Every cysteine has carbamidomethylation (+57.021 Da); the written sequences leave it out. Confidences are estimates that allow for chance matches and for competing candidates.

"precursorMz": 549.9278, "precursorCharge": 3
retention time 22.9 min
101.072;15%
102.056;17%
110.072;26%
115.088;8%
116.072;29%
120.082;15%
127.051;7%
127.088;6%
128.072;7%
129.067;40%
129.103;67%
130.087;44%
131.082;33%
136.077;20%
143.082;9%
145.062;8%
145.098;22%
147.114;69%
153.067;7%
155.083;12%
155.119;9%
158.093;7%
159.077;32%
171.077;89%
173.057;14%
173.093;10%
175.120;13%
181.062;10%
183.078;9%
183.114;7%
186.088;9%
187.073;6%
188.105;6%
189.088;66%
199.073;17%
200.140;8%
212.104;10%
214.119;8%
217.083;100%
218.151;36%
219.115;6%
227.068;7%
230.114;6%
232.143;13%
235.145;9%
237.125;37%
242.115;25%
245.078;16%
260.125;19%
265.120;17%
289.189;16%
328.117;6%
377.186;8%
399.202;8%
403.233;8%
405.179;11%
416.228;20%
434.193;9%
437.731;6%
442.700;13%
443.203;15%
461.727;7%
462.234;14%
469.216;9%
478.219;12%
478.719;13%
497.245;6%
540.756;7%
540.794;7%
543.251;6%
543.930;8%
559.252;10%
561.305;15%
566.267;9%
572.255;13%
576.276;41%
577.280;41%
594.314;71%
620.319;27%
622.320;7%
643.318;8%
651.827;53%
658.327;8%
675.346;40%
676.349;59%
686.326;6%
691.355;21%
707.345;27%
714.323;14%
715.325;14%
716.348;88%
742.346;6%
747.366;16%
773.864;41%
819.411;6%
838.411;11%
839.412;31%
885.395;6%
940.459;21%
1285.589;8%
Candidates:
#1 TDEN[Deamidated]GNRLGESANAAK (99%)
Mods: deamidation on N4
Theoretical neutral mass: 1646.7496 Da
Precursor error: +7.3 ppm
Share of listed intensity explained: 40%
Protein match: Sideroflexin-1 (SFXN1, Q9H9B4)
Location: 208-223
Organism: Homo sapiens
Neutral mass: 1646.762 Da
Annotated peaks: {"immonium E": 102.056, "y1-H2O": 129.103, "y1-NH3": 130.087, "y3(2+)": 145.098, "y1": 147.114, "a2": 189.088, "b2-H2O": 199.073, "y2-H2O": 200.140, "b2": 217.083, "y2": 218.151, "y3": 289.189, "b3-H2O": 328.117, "y4": 403.233, "int. N[Deamidated]GNR": 443.203, "y6": 561.305, "y12(2+)": 594.314, "y13-NH3(2+)": 643.318, "y13(2+)": 651.827, "y14-H2O(2+)": 707.345, "y14(2+)": 716.348, "y8": 747.366, "y15(2+)": 773.864}

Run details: Sample: Homo sapiens. Sample conditions: method: Q Exactive, LC-MS/MS. Fragmented using HCD.